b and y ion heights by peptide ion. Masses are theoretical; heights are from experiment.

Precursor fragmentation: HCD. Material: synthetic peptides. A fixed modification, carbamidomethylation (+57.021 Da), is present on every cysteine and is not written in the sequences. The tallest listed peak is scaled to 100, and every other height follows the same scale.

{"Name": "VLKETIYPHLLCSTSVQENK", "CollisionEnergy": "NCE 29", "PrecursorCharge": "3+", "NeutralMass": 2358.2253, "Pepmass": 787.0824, "peakList": [[147.113, 17, "y1"], [213.160, 29, "b2"], [261.156, 46, "y2"], [341.255, 12, "b3"], [390.198, 12, "y3"], [470.297, 33, "b4"], [518.257, 25, "y4"], [541.306, 46, "b9^2"], [571.345, 12, "b5"], [597.848, 21, "b10^2"], [617.325, 12, "y5"], [654.390, 8, "b11^2"], [684.429, 12, "b6"], [704.357, 12, "y6"], [708.351, 33, "y12^2"], [734.405, 8, "b12^2"], [756.877, 96, "y13^2"], [777.921, 4, "b13^2"], [805.405, 17, "y7"], [838.409, 38, "y14^2"], [847.492, 12, "b7"], [871.961, 4, "b15^2"], [892.437, 29, "y8"], [894.951, 17, "y15^2"], [945.475, 54, "y16^2"], [1009.996, 100, "y17^2"], [1052.468, 58, "y9"], [1074.044, 71, "y18^2"], [1130.586, 12, "y19^2"], [1165.552, 67, "y10"], [1278.636, 25, "y11"], [1415.695, 8, "y12"], [1512.748, 21, "y13"]]}

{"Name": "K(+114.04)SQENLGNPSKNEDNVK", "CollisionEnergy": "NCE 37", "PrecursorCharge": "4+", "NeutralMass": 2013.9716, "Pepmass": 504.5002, "peakList": [[147.113, 36, "y1"], [246.181, 9, "y2"], [294.143, 6, "b4^2"], [330.177, 21, "b2"], [344.177, 10, "y9^3"], [351.164, 4, "b5^2"], [360.224, 16, "y3"], [423.719, 8, "y7^2"], [458.236, 32, "b3"], [467.235, 17, "y8^2"], [475.251, 15, "y4"], [515.762, 100, "y9^2"], [572.783, 8, "y10^2"], [587.278, 19, "b4"], [601.294, 23, "y11^2"], [604.294, 18, "y5"], [657.836, 8, "y12^2"], [701.321, 40, "b5"], [714.857, 7, "y13^2"], [718.337, 51, "y6"], [770.871, 5, "b13^2"], [779.379, 4, "y14^2"], [846.432, 23, "y7"], [885.406, 5, "b15^2"], [933.464, 32, "y8"], [1030.516, 36, "y9"], [1201.581, 5, "y11"]]}

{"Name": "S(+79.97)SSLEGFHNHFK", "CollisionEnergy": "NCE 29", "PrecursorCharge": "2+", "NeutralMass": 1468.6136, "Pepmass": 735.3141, "peakList": [[147.113, 30, "y1"], [255.038, 20, "b2"], [294.181, 60, "y2"], [342.070, 16, "b3"], [431.240, 28, "y3"], [508.241, 21, "y8^2"], [545.283, 44, "y4"], [564.783, 39, "y9^2"], [608.299, 34, "y10^2"], [651.815, 22, "y11^2"], [682.342, 39, "y5"], [829.410, 20, "y6"], [886.432, 100, "y7"], [1015.474, 78, "y8"], [1128.558, 27, "y9"]]}

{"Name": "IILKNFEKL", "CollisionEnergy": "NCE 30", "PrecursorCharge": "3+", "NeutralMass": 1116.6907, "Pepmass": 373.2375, "peakList": [[132.102, 26, "y1"], [227.175, 43, "b2"], [260.197, 77, "y2"], [389.239, 26, "y3"], [389.727, 78, "y6^2"], [446.269, 83, "y7^2"], [493.805, 3, "b8^2"], [502.811, 29, "y8^2"], [536.308, 25, "y4"], [650.351, 86, "y5"], [778.446, 100, "y6"], [891.530, 30, "y7"]]}

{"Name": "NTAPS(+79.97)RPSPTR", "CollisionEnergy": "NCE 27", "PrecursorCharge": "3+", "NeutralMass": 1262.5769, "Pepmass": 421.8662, "peakList": [[175.119, 13, "y1"], [216.098, 100, "b2"], [279.156, 7, "y5^2"], [287.135, 10, "b3"], [357.206, 18, "y6^2"], [373.219, 18, "y3"], [460.251, 6, "y4"], [489.232, 35, "y8^2"], [524.750, 78, "y9^2"], [557.304, 37, "y5"], [575.274, 27, "y10^2"]]}

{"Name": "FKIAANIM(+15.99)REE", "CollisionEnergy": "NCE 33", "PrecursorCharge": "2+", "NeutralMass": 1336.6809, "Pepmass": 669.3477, "peakList": [[276.171, 100, "b2"], [389.255, 54, "b3"], [433.204, 5, "y3"], [460.292, 12, "b4"], [531.329, 4, "b5"], [531.766, 1, "y9^2"], [580.240, 7, "y4"], [595.821, 28, "b10^2"], [693.324, 5, "y5"], [758.456, 1, "b7"], [807.367, 15, "y6"], [878.404, 38, "y7"], [949.441, 82, "y8"], [1062.525, 73, "y9"], [1190.635, 1, "b10"]]}

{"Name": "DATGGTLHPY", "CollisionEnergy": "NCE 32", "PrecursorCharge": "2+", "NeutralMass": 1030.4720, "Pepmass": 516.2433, "peakList": [[187.071, 81, "b2"], [279.134, 100, "y2"], [288.119, 19, "b3"], [345.140, 1, "b4"], [402.162, 2, "b5"], [416.193, 25, "y3"], [423.211, 14, "y8^2"], [425.706, 3, "b9^2"], [529.277, 10, "y4"], [630.325, 12, "y5"], [687.346, 41, "y6"], [744.367, 83, "y7"], [753.353, 2, "b8"], [845.415, 42, "y8"]]}

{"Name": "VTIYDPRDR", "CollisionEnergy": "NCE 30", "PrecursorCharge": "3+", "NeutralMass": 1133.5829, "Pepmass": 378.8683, "peakList": [[175.119, 5, "y1"], [201.123, 3, "b2"], [272.154, 100, "y4^2"], [290.146, 1, "y2"], [411.199, 4, "y6^2"], [467.741, 11, "y7^2"], [518.265, 14, "y8^2"], [543.300, 3, "y4"], [821.390, 1, "y6"]]}

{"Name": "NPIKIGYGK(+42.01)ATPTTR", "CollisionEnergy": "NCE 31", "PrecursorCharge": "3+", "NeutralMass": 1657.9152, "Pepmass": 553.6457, "peakList": [[175.119, 4, "y1"], [212.103, 5, "b2"], [237.637, 25, "y4^2"], [276.167, 2, "y2"], [288.161, 7, "y5^2"], [325.187, 11, "b3"], [377.214, 14, "y3"], [408.732, 3, "y7^2"], [437.243, 2, "y8^2"], [453.282, 3, "b4"], [474.267, 100, "y4"], [507.293, 4, "b9^2"], [518.775, 2, "y9^2"], [542.811, 2, "b10^2"], [566.366, 5, "b5"], [575.315, 50, "y5"], [603.828, 3, "y11^2"], [623.388, 3, "b6"], [646.352, 71, "y6"], [667.875, 23, "y12^2"], [724.417, 12, "y13^2"], [772.943, 4, "y14^2"], [786.451, 4, "b7"], [816.457, 5, "y7"], [843.472, 11, "b8"], [873.479, 10, "y8"], [1013.578, 3, "b9"], [1036.542, 2, "y9"], [1084.615, 1, "b10"], [1093.564, 8, "y10"], [1206.648, 4, "y11"]]}

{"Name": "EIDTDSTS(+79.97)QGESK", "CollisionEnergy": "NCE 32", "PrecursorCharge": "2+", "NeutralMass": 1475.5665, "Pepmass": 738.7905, "peakList": [[147.113, 33, "y1"], [234.145, 100, "y2"], [243.134, 64, "b2"], [358.161, 28, "b3"], [363.187, 17, "y3"], [420.209, 74, "y4"], [548.267, 33, "y5"], [715.266, 31, "y6"], [903.346, 91, "y8"], [1018.372, 49, "y9"], [1119.420, 89, "y10"], [1234.447, 69, "y11"]]}

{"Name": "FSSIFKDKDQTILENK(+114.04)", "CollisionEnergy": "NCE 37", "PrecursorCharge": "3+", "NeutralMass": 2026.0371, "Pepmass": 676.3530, "peakList": [[235.108, 46, "b2"], [261.156, 100, "y1"], [322.140, 26, "b3"], [375.199, 31, "y2"], [435.224, 15, "b4"], [504.241, 6, "y3"], [582.292, 6, "b5"], [617.325, 11, "y4"], [705.867, 7, "b12^2"], [825.414, 11, "b7"], [959.516, 12, "y7"], [1068.536, 6, "b9"], [1196.595, 6, "b10"], [1202.638, 6, "y9"], [1297.642, 6, "b11"]]}

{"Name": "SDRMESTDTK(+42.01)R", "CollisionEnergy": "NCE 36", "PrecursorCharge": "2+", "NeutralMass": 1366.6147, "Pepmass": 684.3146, "peakList": [[175.119, 52, "y1"], [203.066, 14, "b2"], [359.167, 17, "b3"], [446.272, 90, "y3"], [583.285, 100, "y9^2"], [619.250, 11, "b5"], [749.379, 54, "y6"], [878.421, 32, "y7"], [922.357, 92, "b8"], [1009.462, 42, "y8"], [1023.405, 12, "b9"]]}